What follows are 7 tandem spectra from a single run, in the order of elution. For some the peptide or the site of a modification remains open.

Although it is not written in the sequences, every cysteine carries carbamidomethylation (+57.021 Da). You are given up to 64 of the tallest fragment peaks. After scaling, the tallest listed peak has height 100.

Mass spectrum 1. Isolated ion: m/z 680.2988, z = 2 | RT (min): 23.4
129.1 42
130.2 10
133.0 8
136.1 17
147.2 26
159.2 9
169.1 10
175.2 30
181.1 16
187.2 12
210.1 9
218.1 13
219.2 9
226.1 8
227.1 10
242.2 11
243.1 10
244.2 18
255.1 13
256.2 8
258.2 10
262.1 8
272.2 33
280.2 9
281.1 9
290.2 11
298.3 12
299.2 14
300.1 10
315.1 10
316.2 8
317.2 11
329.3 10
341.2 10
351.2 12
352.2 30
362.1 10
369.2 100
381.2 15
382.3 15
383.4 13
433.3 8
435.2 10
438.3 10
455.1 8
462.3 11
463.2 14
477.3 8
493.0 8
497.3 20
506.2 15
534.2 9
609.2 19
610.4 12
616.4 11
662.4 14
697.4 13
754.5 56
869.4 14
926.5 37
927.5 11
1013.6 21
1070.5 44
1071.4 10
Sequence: ECGSGDGSLQPPR (0.99)
Formula: C53H86N18O22S
Precursor error: -4.0 ppm
Share of listed intensity explained: 47%
Order not shown by the fragments: E1-C2
Interpreted peaks: 369.2 -> y3; 754.5 -> y7; 1070.5 -> y11; 926.5 -> y9; 272.2 -> y2; 175.2 -> y1; 352.2 -> y3-17; 1013.6 -> y10; 497.3 -> y4; 869.4 -> y8; 463.2 -> a5; 697.4 -> y6; 255.1 -> y2-17; 351.2 -> y3-18; 610.4 -> y5; 290.2 -> b2; 927.5 -> y9 13C; 262.1 -> a2

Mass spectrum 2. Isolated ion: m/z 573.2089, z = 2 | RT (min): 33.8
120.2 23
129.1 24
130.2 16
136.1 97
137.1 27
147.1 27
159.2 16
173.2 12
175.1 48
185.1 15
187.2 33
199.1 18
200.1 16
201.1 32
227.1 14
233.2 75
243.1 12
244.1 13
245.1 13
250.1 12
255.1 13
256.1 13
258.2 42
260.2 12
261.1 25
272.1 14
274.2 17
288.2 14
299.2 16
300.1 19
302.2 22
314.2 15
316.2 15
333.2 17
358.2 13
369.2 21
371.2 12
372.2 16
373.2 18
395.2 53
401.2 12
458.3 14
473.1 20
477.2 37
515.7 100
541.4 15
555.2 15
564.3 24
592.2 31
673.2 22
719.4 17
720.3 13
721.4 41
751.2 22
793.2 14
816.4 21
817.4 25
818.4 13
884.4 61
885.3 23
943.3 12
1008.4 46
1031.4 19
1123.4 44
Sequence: DGYDYDGYR + a sodium ion in place of a proton (+21.982 Da) (site open) (0.90)
Interpreted peaks: 136.1 -> imm. Y; 395.2 -> y3; 175.1 -> y1; 1008.4 -> y8; 564.3 -> parent-18(2+); 673.2 -> y5; 751.2 -> b6; 473.1 -> b4; 358.2 -> b3; 943.3 -> a8

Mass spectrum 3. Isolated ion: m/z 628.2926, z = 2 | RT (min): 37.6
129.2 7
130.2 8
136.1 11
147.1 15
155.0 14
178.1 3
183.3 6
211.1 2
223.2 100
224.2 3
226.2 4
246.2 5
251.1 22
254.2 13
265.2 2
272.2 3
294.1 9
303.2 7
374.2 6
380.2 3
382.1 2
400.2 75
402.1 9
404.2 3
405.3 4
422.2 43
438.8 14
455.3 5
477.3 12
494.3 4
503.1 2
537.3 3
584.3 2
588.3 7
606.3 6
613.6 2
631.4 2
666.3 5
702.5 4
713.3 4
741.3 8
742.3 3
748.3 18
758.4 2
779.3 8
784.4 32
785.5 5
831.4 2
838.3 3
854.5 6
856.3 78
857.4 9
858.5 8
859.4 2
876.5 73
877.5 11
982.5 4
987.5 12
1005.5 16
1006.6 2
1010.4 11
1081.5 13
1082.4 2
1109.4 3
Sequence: SYEPLEDPGVK, carrying a sodium ion in place of a proton (+21.982 Da) at an undetermined site (0.90)
Interpreted peaks: 223.2 -> a2; 856.3 -> b7; 400.2 -> y4; 876.5 -> y8; 251.1 -> b2; 1005.5 -> y9; 147.1 -> y1; 438.8 -> y8(2+); 1081.5 -> a10; 477.3 -> b4; 987.5 -> y9-18; 877.5 -> y8 13C; 1010.4 -> b9; 136.1 -> imm. Y; 857.4 -> b7 13C; 741.3 -> b6; 779.3 -> y7; 303.2 -> y3; 246.2 -> y2; 666.3 -> y6; 713.3 -> a6; 742.3 -> b6 13C; 1109.4 -> b10; 380.2 -> b3; 838.3 -> b7-18; 1006.6 -> y9 13C

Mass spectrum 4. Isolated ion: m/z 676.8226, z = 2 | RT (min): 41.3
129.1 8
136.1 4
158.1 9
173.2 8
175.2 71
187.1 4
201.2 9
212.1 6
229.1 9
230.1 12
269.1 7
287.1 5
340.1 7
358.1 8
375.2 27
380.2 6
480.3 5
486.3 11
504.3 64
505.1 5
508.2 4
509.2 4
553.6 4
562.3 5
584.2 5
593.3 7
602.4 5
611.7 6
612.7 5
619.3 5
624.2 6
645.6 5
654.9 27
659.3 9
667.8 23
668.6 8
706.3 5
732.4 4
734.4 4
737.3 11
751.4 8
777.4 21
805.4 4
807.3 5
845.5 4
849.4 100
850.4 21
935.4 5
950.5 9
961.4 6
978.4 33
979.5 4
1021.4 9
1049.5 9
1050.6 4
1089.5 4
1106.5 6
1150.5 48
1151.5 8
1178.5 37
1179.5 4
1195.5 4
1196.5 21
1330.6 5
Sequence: unidentified

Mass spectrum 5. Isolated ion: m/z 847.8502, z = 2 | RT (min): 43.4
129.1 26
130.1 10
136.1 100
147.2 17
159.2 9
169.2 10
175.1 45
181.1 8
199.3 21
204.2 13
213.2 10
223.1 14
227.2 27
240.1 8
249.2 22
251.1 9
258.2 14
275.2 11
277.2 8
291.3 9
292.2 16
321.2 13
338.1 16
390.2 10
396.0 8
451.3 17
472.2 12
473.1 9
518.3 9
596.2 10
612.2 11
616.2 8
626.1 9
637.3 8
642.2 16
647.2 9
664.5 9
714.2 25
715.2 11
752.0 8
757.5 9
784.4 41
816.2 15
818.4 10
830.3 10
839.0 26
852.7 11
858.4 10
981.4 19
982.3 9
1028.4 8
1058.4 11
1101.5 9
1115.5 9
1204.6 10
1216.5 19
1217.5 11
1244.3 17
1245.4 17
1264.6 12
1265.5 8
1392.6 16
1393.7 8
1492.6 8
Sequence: YSYYDESQGEIYR and a sodium ion in place of a proton (+21.982 Da), position not fixed by the fragments (0.90)
Interpreted peaks: 175.1 -> y1; 839.0 -> parent-18(2+); 714.2 -> b5; 981.4 -> y8; 1244.3 -> b10; 451.3 -> y3; 338.1 -> y2; 223.1 -> a2; 321.2 -> y2-17; 1058.4 -> b8; 715.2 -> b5 13C; 982.3 -> y8 13C; 1115.5 -> b9; 251.1 -> b2; 1492.6 -> a12; 637.3 -> y5; 396.0 -> b3-18

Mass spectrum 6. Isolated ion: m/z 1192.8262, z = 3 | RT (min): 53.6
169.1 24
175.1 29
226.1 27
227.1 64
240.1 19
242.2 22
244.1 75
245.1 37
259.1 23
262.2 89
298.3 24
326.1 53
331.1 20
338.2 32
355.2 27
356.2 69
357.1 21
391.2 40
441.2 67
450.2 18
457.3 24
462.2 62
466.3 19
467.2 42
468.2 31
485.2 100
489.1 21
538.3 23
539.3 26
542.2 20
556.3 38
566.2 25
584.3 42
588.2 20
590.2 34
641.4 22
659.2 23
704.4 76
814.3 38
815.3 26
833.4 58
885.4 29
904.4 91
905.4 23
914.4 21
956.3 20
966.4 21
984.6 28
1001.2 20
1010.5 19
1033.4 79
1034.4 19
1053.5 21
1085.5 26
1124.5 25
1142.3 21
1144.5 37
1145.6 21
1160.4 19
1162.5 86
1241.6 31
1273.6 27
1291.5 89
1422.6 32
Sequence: Q[+0.9840]EPEVNGGSGDAVPSGNEVSENMEEEAENQAESR (0.70); or QEPEVN[+0.9840]GGSGDAVPSGNEVSENMEEEAENQAESR (0.30)
The fragments leave the site open.
Interpreted peaks (best match): 485.2 -> b4; 904.4 -> y8; 262.2 -> y2; 1291.5 -> y11; 1162.5 -> y10; 1033.4 -> y9; 704.4 -> y6; 356.2 -> b3; 462.2 -> y4; 833.4 -> y7; 584.3 -> b5; 467.2 -> b4-18; 391.2 -> y3; 590.2 -> y5; 338.2 -> b3-18; 1422.6 -> y12; 1241.6 -> b13; 175.1 -> y1; 1273.6 -> y11-18; 566.2 -> b5-18; 1124.5 -> b12-18; 905.4 -> y8 13C; 259.1 -> b2; 242.2 -> b2-17; 357.1 -> b3 13C; 1053.5 -> b11-18; 956.3 -> b10 or b20(2+); 1034.4 -> y9 13C; 450.2 -> b9(2+)

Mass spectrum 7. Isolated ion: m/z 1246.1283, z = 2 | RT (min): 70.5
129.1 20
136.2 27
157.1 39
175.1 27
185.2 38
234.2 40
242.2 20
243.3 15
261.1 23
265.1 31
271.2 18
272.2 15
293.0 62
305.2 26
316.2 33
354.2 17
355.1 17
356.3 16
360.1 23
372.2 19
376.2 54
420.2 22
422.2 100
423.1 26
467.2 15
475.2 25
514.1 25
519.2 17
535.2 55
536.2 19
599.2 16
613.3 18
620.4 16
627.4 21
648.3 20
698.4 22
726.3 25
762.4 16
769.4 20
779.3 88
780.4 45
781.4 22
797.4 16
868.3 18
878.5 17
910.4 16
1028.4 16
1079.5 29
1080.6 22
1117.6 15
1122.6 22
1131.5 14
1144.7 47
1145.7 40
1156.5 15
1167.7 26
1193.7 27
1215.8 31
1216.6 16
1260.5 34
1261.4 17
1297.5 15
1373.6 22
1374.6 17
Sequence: YEELIVCSHEIAASTAQLVAASK selected as M+1 (0.99)
Formula: C108H176N28O37S
Share of listed intensity explained: 38%
Order not shown by the fragments: Y1-E2, V6-H9, A12-L18, S22-K23
Interpreted peaks: 422.2 -> b3; 293.0 -> b2; 535.2 -> b4; 376.2 -> y4; 234.2 -> y2; 1260.5 -> b10; 265.1 -> a2; 305.2 -> y3; 423.1 -> b3 13C; 475.2 -> y5; 698.4 -> y7-18; 1373.6 -> b11; 769.4 -> y8-18; 648.3 -> b5; 129.1 -> y1-18; 536.2 -> b4 13C; 1374.6 -> b11 13C; 1261.4 -> b10 13C; 620.4 -> a5; 1117.6 -> y12; 1131.5 -> b9

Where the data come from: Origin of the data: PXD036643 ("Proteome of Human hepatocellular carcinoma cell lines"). Material from Homo sapiens was analysed. Sample details: run type: fraction series; strain: HCCLM3; material: cultured cells; health: hepatocellular carcinoma; medium: DMEM with 10% fetal bovine serum; extract: whole-cell lysate tryptic peptides, high-pH reversed-phase fractionated; fraction: 1. The enzyme used for digestion was trypsin. The mass spectrometer used was Q Exactive HF, with HCD as the fragmentation method. Expect fragment mass errors of up to 0.5 m/z.